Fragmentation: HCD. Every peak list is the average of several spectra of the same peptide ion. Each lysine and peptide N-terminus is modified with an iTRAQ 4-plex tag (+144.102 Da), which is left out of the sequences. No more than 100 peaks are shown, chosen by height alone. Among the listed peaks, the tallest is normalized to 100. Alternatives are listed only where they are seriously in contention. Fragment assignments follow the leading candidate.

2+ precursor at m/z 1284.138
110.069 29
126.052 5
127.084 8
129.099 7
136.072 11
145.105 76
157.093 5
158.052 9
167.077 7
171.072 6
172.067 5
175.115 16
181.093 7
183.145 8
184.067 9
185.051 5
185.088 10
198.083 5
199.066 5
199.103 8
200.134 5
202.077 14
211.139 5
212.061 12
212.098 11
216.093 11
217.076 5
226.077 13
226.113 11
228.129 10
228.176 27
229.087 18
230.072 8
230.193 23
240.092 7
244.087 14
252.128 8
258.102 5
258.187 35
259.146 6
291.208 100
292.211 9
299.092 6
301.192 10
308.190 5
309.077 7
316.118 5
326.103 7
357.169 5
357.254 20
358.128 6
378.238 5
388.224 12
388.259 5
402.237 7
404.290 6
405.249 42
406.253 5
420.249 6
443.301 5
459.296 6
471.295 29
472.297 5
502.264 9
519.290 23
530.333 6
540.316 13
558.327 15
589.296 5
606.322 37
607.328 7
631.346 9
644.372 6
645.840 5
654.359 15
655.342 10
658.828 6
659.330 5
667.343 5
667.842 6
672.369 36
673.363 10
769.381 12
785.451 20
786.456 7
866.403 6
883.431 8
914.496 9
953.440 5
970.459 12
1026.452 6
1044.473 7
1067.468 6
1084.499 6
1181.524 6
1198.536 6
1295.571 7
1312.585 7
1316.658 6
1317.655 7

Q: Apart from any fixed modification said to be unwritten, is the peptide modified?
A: Negative.

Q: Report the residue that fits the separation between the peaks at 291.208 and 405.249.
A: Taking the difference yields 114.041, in agreement with asparagine (N), residue mass 114.043.

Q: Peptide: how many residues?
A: Number of residues: 20.

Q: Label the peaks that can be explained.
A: 136.072: imm(Y); 145.105: tag ion; 184.067: int. NS-H2O; 200.134: int. NL-CO; 202.077: int. NS; 216.093: int. EN-CO; 226.077: int. EN-H2O; 228.129: int. NL; 229.087: int. NN; 230.193: a1; 244.087: int. EN; 258.187: b1; 291.208: y1; 292.211: y1 13C; 316.118: int. NSN; 357.169: int. NLE; 357.254: b2; 358.128: int. ENN; 388.224: y2-NH3; 405.249: y2; 406.253: y2 13C; 443.301: a3; 471.295: b3; 472.297: b3 13C; 502.264: y3-NH3; 519.290: y3; 530.333: a4; 540.316: b4-H2O; 558.327: b4; 589.296: y4-NH3; 606.322: y4; 607.328: y4 13C; 644.372: a5; 654.359: b5-H2O; 655.342: b5-NH3; 672.369: b5; 673.363: b5 13C; 769.381: y5; 785.451: b6; 786.456: b6 13C; 866.403: y6-NH3; 883.431: y6; 914.496: b7; 953.440: y7-NH3; 970.459: y7; 1067.468: y8-NH3; 1084.499: y8; 1181.524: y9-NH3; 1198.536: y9; 1295.571: y10-NH3; 1312.585: y10

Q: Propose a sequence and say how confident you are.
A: IVNSNLENNINNNSNYSNNK
Match confidence: near certain

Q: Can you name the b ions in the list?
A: b1, b2, b3, b4, b5, b6 and b7.

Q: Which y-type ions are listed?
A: y1, y2, y3, y4, y5, y6, y7, y8, y9 and y10.

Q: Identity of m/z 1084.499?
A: m/z 1084.499 corresponds to y8, i.e. the last 8 residues (NSNYSNNK), charge 1+.